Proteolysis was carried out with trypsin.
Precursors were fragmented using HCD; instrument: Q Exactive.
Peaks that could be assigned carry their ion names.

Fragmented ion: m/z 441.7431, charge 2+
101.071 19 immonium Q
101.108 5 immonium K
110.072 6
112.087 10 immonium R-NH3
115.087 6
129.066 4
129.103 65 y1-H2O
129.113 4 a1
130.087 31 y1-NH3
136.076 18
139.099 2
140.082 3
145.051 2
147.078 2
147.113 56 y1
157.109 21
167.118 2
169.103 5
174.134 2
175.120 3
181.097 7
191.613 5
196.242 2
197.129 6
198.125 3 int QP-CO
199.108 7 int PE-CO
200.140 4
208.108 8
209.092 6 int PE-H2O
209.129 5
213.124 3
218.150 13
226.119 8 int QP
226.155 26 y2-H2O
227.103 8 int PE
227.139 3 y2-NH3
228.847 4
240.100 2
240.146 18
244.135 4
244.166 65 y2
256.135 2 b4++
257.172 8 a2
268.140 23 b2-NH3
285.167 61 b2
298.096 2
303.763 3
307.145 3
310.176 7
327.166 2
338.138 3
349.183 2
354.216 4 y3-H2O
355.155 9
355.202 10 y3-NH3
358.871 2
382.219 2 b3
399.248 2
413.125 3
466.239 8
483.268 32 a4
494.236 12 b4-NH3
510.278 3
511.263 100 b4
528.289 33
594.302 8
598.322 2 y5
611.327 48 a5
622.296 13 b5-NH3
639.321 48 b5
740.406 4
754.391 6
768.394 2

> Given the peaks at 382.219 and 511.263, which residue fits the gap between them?
They sit 129.044 apart, and that matches glutamate (E) (residue mass 129.043).

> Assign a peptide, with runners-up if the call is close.
#1 RQPEQPK | 0.98